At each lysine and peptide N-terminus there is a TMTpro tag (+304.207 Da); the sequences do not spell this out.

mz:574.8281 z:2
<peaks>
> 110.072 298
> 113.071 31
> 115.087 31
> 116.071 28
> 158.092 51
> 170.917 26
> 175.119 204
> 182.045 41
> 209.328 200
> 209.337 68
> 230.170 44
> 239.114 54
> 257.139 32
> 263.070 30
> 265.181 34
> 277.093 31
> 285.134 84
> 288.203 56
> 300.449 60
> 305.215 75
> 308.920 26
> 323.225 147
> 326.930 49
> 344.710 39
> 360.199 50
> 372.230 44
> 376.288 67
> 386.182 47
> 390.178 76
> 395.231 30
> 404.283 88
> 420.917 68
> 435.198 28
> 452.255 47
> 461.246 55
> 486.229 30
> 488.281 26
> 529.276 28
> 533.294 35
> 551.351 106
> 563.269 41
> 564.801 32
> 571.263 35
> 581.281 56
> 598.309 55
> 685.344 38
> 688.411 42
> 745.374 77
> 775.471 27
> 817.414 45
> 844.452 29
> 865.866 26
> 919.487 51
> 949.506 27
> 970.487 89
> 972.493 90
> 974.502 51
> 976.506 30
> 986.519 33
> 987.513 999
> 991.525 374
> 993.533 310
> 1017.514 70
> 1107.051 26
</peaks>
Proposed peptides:
- VFHTGGAR 0.98
PTMs: only the fixed ones
Formula: C45[13C]7H82N14[15N]2O13
Theoretical neutral mass: 1147.6423 Da
Precursor error: -0.6 ppm
Share of listed intensity explained: 26%
Bonds covered: 6 of 7
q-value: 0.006
Measured neutral mass: 1147.642 Da
Stretches of unproven order: none
What each peak is:
| m/z | ion |
|---|---|
| 110.072 | imm. H |
| 158.092 | y1-NH3 |
| 175.119 | y1 |
| 305.215 | tag ion |
| 360.199 | y4 |
| 376.288 | a1 |
| 386.182 | int(FHT) |
| 395.231 | b4^2+ |
| 404.283 | b1 |
| 452.255 | b6^2+ |
| 461.246 | y5 |
| 551.351 | b2 |
| 581.281 | y6-NH3 |
| 598.309 | y6 |
| 688.411 | b3 |
| 745.374 | y7 |

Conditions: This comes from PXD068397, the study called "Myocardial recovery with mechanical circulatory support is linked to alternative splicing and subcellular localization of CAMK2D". The analysed material came from Homo sapiens. Digestion was done with trypsin. Spectra from Q Exactive HF-X. Fragment peaks have been charge-reduced to 1+ wherever their charge could be determined.